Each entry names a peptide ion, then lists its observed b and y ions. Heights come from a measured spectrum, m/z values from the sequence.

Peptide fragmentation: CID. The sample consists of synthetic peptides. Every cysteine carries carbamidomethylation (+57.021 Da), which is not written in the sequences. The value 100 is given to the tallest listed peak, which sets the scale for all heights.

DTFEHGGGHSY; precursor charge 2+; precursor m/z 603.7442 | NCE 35
182.081	3	y1
217.082	3	b2
269.113	19	y2
344.140	1	b6²⁺
357.651	7	y7²⁺
364.150	3	b3
372.651	1	b7²⁺
406.172	4	y3
422.173	6	y8²⁺
463.194	3	y4
469.691	46	b9²⁺
493.193	8	b4
495.707	32	y9²⁺
513.207	100	b10²⁺
520.215	7	y5
546.231	45	y10²⁺
577.237	38	y6
630.252	21	b5
687.273	7	b6
714.295	37	y7
744.295	3	b7
801.316	7	b8
843.338	11	y8
938.375	31	b9
990.406	6	y9
1025.407	1	b10
1091.454	1	y10

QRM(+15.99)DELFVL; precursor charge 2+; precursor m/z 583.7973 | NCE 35
231.170	7	y2
285.167	1	b2
378.239	2	y3
395.182	1	b6²⁺
432.202	1	b3
468.716	18	b7²⁺
491.323	1	y4
518.250	100	b8²⁺
519.768	2	y8²⁺
547.229	1	b4
620.365	1	y5
676.272	1	b5
735.392	1	y6
789.356	5	b6
882.428	1	y7
936.424	17	b7
1035.493	2	b8

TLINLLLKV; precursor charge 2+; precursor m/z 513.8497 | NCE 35
215.139	15	b2
246.181	10	y2
293.220	1	y5²⁺
328.223	5	b3
350.242	1	y6²⁺
359.265	6	y3
406.784	3	y7²⁺
442.266	3	b4
455.310	100	b8²⁺
463.326	2	y8²⁺
472.349	4	y4
555.350	10	b5
585.433	2	y5
668.434	15	b6
699.476	15	y6
781.518	49	b7
812.560	36	y7
909.613	20	b8
925.644	1	y8